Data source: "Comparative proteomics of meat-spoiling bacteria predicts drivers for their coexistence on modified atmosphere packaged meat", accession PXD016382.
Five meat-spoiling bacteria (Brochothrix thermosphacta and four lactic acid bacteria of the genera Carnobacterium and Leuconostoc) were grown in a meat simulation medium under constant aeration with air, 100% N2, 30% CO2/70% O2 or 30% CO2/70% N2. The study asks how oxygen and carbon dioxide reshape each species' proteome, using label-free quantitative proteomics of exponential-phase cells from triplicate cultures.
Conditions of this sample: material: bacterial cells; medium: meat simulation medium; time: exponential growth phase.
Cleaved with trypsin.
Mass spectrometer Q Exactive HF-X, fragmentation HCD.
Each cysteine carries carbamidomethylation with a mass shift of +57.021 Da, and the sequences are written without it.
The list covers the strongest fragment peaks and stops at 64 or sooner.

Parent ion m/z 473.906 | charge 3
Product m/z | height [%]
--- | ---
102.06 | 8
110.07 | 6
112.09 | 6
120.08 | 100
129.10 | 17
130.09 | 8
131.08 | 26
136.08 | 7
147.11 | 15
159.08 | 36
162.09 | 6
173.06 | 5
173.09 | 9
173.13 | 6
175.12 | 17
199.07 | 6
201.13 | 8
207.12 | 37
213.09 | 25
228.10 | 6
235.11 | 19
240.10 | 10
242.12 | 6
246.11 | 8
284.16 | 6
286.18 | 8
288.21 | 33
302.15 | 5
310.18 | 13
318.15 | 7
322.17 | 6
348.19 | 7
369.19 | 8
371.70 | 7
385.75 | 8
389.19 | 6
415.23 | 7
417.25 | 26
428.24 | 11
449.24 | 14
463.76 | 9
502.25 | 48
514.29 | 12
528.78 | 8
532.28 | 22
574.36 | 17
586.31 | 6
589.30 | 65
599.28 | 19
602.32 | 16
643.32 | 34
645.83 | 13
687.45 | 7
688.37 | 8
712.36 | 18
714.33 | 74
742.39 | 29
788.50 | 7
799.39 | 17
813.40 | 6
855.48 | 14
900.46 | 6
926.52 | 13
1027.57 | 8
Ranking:
1. ESFRPDVGDEIR | 0.99
PTMs: none | Chemical formula: C60H94N18O22 | Matched intensity: 53% | From protein: DUF2187 domain-containing protein (RAK27_06160, A0AAW9K4Q1) | Residues: 46-57 | Measured neutral mass: 1418.696 Da
Fragment matches: 120.08 immonium F | 714.33 b6-H2O | 589.30 y5 | 502.25 b4-H2O | 207.12 int. SF-CO | 288.21 y2 | 417.25 y3 | 213.09 int. PD | 532.28 y4 | 235.11 int. SF | 175.12 y1 | 602.32 y10++ | 645.83 y11++ | 102.06 a1 | 369.19 int. RPD | 688.37 y6 | 528.78 y9++ | 900.46 y8 | 199.07 b2-H2O | 112.09 immonium R-NH3 | 813.40 b7-H2O | 173.06 int. GD